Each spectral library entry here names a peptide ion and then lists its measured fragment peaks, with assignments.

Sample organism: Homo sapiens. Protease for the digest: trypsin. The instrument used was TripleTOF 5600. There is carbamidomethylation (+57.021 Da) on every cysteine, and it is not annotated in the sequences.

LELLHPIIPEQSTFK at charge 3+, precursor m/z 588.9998
86.097	241	imm L/I
110.072	95	imm H
120.080	41	imm F
211.145	58	int PI
215.138	225	a2
227.103	39	int PE
235.116	37	?
242.149	83	?
243.135	228	b2
251.151	62	int LH
294.181	44	y2
346.228	35	?
355.163	56	int PEQ
356.215	43	b3
364.237	210	int LLH
394.754	57	?
395.224	40	y3
418.714	181	y7^2
461.289	52	int LLHP
465.295	42	b8^2
475.263	34	?
493.277	88	int ELLH
494.305	64	?
525.234	36	?
546.386	55	?
578.373	38	?
593.366	76	?
603.346	37	?
606.365	160	b5
610.307	41	?
610.328	65	y5
648.846	53	y11^2
648.869	40	?
687.444	37	?
703.429	57	?
706.451	34	?
739.368	85	y6
761.939	251	y13^2
788.506	41	a7
816.474	41	?
816.498	225	b7
816.531	79	?
817.477	43	?
818.403	39	y7-H2O
822.426	104	?
826.461	128	y14^2
836.418	999	y7
837.385	42	?
929.557	45	?
929.580	89	b8
929.607	73	?
929.626	43	?
935.493	41	?
935.513	50	?
949.489	109	y8
949.532	75	?
1006.572	53	?
1063.556	65	?
1063.592	65	?
1064.614	36	?
1159.605	44	?
1159.635	449	y10
1159.677	151	?
1160.665	50	?
Confidence: 0.99

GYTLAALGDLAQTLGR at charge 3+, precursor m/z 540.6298
86.096	609	imm L/I
120.079	558	?
158.085	184	?
187.142	232	?
193.094	230	a2
201.120	415	?
221.094	184	b2
227.104	245	?
258.098	184	?
268.167	230	?
286.158	394	?
304.124	184	b3-H2O
322.134	277	b3
322.195	747	?
330.172	230	?
373.187	243	?
435.227	197	b4
446.277	507	y4
479.238	197	?
496.246	278	?
524.246	184	?
556.315	323	y5-H2O
574.322	609	y5
574.350	415	?
584.281	612	?
584.330	209	y12-H2O^2
645.368	999	y6
703.371	185	?
723.434	152	?
731.351	849	?
732.385	277	?
747.381	151	?
758.421	184	?
844.428	323	b9-H2O
873.489	197	y8
878.424	369	?
879.399	277	?
879.435	885	?
912.503	243	y9-H2O
913.484	197	y9-NH3
930.505	927	y9
957.516	105	b10-H2O
965.465	230	?
966.431	369	?
966.480	645	?
976.438	151	?
1043.593	244	y10
1119.557	92	?
Confidence: 0.99

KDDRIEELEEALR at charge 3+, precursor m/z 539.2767
84.082	372	imm K-NH3
86.097	310	imm L/I
102.056	184	imm E
136.075	215	?
159.093	209	?
175.119	353	y1
262.154	308	?
263.135	219	?
270.105	277	?
272.169	163	?
359.246	254	y3
375.243	216	?
376.238	411	?
419.248	249	?
443.728	184	b7^2
470.274	247	y4-H2O
488.291	375	y4
488.307	188	?
500.262	247	b8^2
506.289	308	?
507.269	316	?
533.607	406	precursor-NH3^3
546.243	170	?
559.280	193	?
571.430	176	?
576.294	170	?
582.294	338	?
615.304	246	?
617.317	593	y5
617.352	373	?
618.289	277	?
629.298	246	b10^2
636.328	461	?
675.354	246	?
686.861	184	y11^2
687.345	679	?
688.333	181	?
695.406	280	?
700.486	166	?
730.408	505	y6
735.361	224	y12-H2O^2
740.344	184	b6-NH3
740.377	346	?
744.360	999	?
744.378	596	y12^2
750.364	718	?
752.356	246	?
758.370	184	?
760.365	216	?
801.505	277	?
808.449	184	?
850.471	184	?
858.464	185	?
859.459	378	y7
869.433	307	?
875.419	308	?
886.426	338	b7
980.525	428	?
1067.562	246	?
1129.497	184	?
Confidence: 0.99

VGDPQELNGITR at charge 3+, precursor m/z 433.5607
84.044	74	imm E-H2O
86.097	285	imm L/I
102.056	97	imm E
175.121	91	y1
197.129	103	int IT-H2O
215.139	91	int IT
226.117	274	int PQ
234.146	138	?
240.135	73	?
241.084	69	?
242.123	73	?
259.142	189	y2-NH3
272.126	182	b3
276.168	466	y2
285.157	130	int LNG
345.714	131	?
355.164	296	?
369.173	139	b4
386.204	68	int NGIT
389.251	153	y3
398.239	68	int LNGI
415.742	110	?
424.743	105	?
446.270	632	y4
446.291	171	?
468.244	84	int PQEL
494.283	126	?
494.303	364	?
496.265	73	?
497.235	290	b5
505.281	149	y9-H2O^2
514.780	82	?
543.276	137	?
543.297	160	y5-NH3
560.307	869	y5
560.325	778	?
561.285	91	?
565.331	79	?
607.365	178	?
607.391	200	?
609.260	113	b6-NH3
626.255	171	?
626.281	999	b6
627.302	68	?
655.373	73	?
656.375	130	y6-NH3
673.396	199	y6
680.334	91	?
680.369	191	?
708.424	485	?
739.360	141	b7
755.435	91	?
755.474	84	?
767.372	171	?
767.392	376	?
784.436	85	y7-H2O
785.401	125	?
785.420	80	y7-NH3
795.450	114	?
795.473	74	?
802.435	142	y7
895.465	81	?
913.455	78	?
Confidence: 0.99

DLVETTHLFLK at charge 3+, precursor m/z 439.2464
86.094	196	imm L/I
120.078	162	imm F
120.086	64	?
129.099	63	?
130.081	58	?
147.111	57	y1
183.110	80	?
201.121	999	a2
204.130	68	?
229.117	461	b2
235.117	132	?
260.198	91	y2
288.203	57	?
289.206	86	?
333.134	62	?
401.289	97	?
402.291	104	?
403.296	128	?
430.241	68	?
446.181	68	?
451.191	68	?
463.257	71	?
485.777	179	y8-H2O^2
494.771	132	y8^2
494.789	174	?
503.294	86	?
514.375	86	?
515.359	92	?
515.379	173	?
516.380	225	?
520.353	86	y4
535.304	80	y9-H2O^2
543.339	79	?
544.274	58	?
544.312	671	y9^2
544.830	115	?
546.303	59	?
582.248	75	?
583.232	80	?
584.225	120	?
600.325	110	?
601.258	69	?
603.241	79	?
614.445	318	?
657.405	130	y5
667.278	74	?
670.392	78	?
672.324	58	?
681.348	74	?
683.312	127	?
700.286	57	?
700.326	57	?
701.292	60	?
701.316	228	?
737.370	68	?
758.458	131	y6
801.389	79	?
828.421	91	?
836.419	91	?
859.485	225	?
859.513	144	y7
983.495	113	?
988.541	92	y8
Confidence: 0.99